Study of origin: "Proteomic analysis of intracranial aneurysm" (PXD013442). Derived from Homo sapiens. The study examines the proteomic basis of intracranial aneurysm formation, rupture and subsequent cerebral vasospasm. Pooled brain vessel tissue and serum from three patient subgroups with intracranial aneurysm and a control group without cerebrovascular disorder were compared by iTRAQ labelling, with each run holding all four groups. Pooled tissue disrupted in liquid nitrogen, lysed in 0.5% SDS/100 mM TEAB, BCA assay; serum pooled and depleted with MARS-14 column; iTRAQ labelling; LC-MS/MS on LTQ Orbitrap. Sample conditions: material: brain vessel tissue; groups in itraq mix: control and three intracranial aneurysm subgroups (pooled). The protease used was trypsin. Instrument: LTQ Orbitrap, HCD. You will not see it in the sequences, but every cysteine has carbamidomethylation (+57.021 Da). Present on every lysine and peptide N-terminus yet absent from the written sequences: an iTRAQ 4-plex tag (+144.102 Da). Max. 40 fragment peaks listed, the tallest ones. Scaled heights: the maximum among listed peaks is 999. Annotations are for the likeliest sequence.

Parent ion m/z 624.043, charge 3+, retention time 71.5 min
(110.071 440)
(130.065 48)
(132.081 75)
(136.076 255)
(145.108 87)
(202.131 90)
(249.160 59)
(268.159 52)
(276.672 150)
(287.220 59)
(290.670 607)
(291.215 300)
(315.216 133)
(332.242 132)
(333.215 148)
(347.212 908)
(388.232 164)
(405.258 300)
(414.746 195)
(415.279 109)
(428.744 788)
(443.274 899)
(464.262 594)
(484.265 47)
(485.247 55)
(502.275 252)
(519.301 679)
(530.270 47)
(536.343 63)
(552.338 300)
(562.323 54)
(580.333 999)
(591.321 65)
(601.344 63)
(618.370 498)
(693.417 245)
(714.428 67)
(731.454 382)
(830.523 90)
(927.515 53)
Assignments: y1 +K at 291.215 | y2 +N at 405.258 | y3 +N at 519.301 | y4 +V at 618.370 | y5 +L at 731.454 | y6 +V at 830.523 | y11^2 at 714.428 | b1 +G at 202.131 | b2 +L at 315.216 | b3 +Q at 443.274 | b4 +H at 580.333 | b4^2 at 290.670 | b5 +L at 693.417 | b5^2 at 347.212 | b6^2 +Y at 428.744 | b7 +A at 927.515 | b7^2 at 464.262 | y2-NH3 at 388.232 | y3-NH3 at 502.275 | y4-NH3 at 601.344 | b4-H2O at 562.323 | a2 at 287.220 | a3 at 415.279 | a4 at 552.338 | internal-HLYA at 485.247 | immonium H at 110.071 | immonium Y at 136.076 | cleaved tag at 145.108
Interpretation: GLQHLYALVLVNNK
Match confidence: near certain
Other candidates: none found
Chemical formula: C81[13C]6H144N22[15N]2O21
Theoretical neutral mass: 1869.1080 Da
Intensity explained: 90%
Bond coverage: 13 of 13
Protein: Biglycan (BGN, P21810)
Protein positions: 112-125
Organism: Homo sapiens
Order not fixed by the main ion series: none